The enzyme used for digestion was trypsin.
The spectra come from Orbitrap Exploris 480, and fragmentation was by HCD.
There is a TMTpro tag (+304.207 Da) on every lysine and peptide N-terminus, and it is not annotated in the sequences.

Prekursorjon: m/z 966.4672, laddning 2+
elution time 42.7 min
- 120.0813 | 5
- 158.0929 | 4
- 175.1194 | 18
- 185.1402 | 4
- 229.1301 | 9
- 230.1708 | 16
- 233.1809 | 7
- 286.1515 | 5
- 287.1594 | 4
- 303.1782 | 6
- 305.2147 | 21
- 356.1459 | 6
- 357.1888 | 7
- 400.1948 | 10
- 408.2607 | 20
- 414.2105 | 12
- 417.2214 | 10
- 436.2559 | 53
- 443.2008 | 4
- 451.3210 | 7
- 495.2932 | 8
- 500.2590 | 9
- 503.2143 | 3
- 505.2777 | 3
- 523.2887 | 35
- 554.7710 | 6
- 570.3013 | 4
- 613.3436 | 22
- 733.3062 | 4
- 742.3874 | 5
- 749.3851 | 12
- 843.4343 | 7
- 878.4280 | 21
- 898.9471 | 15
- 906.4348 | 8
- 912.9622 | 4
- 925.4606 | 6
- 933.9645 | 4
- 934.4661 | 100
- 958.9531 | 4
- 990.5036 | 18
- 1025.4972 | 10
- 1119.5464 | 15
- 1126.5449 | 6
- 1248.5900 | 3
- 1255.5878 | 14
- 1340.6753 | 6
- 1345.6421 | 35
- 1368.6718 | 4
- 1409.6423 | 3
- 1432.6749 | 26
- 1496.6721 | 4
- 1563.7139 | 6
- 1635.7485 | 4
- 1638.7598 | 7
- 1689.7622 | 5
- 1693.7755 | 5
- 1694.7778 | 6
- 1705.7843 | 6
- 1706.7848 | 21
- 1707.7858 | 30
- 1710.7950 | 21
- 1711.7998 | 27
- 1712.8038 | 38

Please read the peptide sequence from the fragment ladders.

Precursor record: m/z 966.4672 | charge 2+ | neutral mass 1930.920 Da.

The y ions, taken from the C-terminus, build up from water plus a proton (19.018):
y1 175.1194: +156.1016 = R
y2 303.1782: +128.0588 = Q
y3 417.2214: +114.0432 = N
y 1409.6423: +992.4209 = an open gap
y 1496.6721: +87.0298 = S
Step from the final y ion to the whole peptide (MH+): 435.26 = M with the terminal +304.21

Stepping through the b ions from the N-terminus, beginning from a proton (1.007):
b1 436.2559: +435.2486 = M with the terminal +304.21
b2 523.2887: +87.0328 = S
b4 749.3851: +226.0964 = maybe E + P; order not shown
b5 878.4280: +129.0429 = E
b6 1025.4972: +147.0692 = F
b7 1126.5449: +101.0477 = T
b8 1255.5878: +129.0429 = E
b9 1368.6718: +113.0840 = L/I

Joining the ladders at b 1368.6718 and y 417.2214: 147.04 = M(+15.99)

Putting the steps together: MS[226.0964 Da]EFTELM(ox)NQR. This is not a full sequence. Each L may be isoleucine.

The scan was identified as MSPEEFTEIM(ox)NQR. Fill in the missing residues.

The gap of 226.0964 is PE, calculated 226.095.
The whole peptide comes to 1930.909 Da, against 1930.920 measured.

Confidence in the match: 99%
Peak identities:
immonium F	120.08
y_1-NH3	158.09
y_1	175.12
y_2-NH3	286.15
y_2	303.18
intact tag	305.21
internal PEE	356.15
y_3-NH3	400.19
a_1	408.26
y_3	417.22
b_1	436.26
a_2	495.29
y_4-CH4SO	500.26
internal PEEF	503.21
b_2-H2O	505.28
b_2	523.29
y_5-CH4SO	613.34
internal PEEFTE	733.31
y_6-CH4SO	742.39
b_4	749.39
y_7-CH4SO	843.43
b_5	878.43
precursor-CH4SO^2	934.47
y_8-CH4SO	990.50
b_6	1025.50
y_9-CH4SO	1119.55
b_7	1126.54
y_10-CH4SO	1248.59
b_8	1255.59
a_9	1340.68
y_11-CH4SO	1345.64
b_9	1368.67
y_11	1409.64
y_12-CH4SO	1432.67
y_12	1496.67